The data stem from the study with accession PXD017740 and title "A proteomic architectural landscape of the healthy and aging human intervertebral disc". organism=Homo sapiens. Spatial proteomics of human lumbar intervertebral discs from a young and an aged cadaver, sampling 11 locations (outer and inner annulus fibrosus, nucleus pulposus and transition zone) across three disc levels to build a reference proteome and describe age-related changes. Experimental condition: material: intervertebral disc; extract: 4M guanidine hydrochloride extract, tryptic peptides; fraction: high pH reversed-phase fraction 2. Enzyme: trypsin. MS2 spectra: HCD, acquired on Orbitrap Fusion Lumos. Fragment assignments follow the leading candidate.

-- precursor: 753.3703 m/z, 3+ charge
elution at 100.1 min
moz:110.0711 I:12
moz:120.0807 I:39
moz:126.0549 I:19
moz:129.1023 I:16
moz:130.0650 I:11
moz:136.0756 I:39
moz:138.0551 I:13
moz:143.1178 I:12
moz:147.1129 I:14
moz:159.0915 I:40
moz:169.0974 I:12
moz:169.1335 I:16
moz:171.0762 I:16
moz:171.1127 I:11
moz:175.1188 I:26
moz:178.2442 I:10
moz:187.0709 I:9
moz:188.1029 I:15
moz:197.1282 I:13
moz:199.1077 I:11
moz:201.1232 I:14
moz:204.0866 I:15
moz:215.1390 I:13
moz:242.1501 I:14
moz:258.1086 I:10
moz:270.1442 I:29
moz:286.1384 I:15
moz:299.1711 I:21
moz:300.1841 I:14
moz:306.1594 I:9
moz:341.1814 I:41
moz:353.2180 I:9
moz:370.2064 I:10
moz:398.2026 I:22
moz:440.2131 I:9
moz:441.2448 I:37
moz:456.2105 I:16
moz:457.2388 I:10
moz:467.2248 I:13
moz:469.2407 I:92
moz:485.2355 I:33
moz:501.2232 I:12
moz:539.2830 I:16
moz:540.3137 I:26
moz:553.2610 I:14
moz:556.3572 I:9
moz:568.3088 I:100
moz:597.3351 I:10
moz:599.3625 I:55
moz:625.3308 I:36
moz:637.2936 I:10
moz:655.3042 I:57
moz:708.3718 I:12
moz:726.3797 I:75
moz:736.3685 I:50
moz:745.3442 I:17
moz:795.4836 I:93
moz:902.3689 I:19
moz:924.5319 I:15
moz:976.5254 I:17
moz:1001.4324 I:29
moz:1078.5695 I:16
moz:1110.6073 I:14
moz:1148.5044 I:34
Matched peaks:
175.1188	y1
599.3625	y5
300.1841	y5 2+
795.4836	y7
924.5319	y8
1110.6073	y9
902.3689	b8
1001.4324	b9
501.2232	b9 2+
1148.5044	b10
110.0711	H immonium
120.0807	F immonium
159.0915	W immonium
Top candidate: DVTHSTM(ox)NVFWEPVPGK(carb)VR
Assignment confidence: low, 40%
Could also be: other (low, 60%)
Precursor neutral mass: 2257.089 Da